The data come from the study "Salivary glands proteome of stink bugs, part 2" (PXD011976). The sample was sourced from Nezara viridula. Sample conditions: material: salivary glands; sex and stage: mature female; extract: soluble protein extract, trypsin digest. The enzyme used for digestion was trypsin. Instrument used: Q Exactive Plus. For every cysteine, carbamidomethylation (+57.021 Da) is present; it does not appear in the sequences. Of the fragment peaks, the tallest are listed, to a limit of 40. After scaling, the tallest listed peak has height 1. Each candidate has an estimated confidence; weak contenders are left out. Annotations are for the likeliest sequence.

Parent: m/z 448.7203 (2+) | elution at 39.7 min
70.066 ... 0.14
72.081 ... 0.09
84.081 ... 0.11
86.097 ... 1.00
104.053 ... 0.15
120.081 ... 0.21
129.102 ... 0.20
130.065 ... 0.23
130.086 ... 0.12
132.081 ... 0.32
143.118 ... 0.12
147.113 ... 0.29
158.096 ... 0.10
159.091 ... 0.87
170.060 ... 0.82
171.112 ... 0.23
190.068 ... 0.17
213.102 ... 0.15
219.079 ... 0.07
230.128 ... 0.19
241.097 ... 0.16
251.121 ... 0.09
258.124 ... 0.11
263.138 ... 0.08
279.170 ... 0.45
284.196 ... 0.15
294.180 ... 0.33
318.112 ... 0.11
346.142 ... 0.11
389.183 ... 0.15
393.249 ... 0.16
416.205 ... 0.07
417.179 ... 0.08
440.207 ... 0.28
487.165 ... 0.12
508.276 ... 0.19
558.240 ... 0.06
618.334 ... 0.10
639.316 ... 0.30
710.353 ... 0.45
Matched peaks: 147.11 (y1), 294.18 (y2), 393.25 (y3), 508.28 (y4), 639.32 (y5), 710.35 (y6), 258.12 (b2), 129.10 (y1-H2O), 130.09 (y1-NH3), 230.13 (a2), 440.21 (prec-NH3 2+), 318.11 (int AMD), 346.14 (int MDV), 417.18 (int AMDV), 72.08 (V immonium), 84.08 (K-NH3 immonium), 104.05 (M immonium), 120.08 (F immonium), 159.09 (W immonium)
Proposed sequence: WAMDVFK
P(correct): 99%
PTMs: none
Molecular formula: C43H61N9O10S
Monoisotopic mass: 895.4262 Da
Precursor mass error: -0.2 ppm
Cleavages seen: 6 of 6
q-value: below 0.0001
Protein match: Uncharacterized protein (NEZAVI_LOCUS849, A0A9P0E6S1)
Protein positions: 148-154
Organism: Nezara viridula
Observed mass: 895.426 Da